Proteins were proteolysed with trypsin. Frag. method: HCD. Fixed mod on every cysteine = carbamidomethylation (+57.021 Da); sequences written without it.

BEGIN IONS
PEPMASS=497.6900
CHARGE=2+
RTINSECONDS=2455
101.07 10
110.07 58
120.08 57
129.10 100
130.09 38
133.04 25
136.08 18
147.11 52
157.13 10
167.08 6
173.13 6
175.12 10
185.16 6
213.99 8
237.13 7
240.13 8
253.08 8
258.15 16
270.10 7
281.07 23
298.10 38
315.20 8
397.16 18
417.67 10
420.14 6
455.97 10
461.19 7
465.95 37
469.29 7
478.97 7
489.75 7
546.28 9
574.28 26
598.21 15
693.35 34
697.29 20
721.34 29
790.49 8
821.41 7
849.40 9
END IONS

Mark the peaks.
147.11 y1; 598.21 y4; 697.29 y5; 417.67 y6(2+); 298.10 b2; 397.16 b3; 129.10 y1-18; 130.09 y1-17; 133.04 a1; 270.10 a2; 420.14 int VCC; 110.07 imm. H

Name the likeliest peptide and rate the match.
1. CHVCCMK (0.95)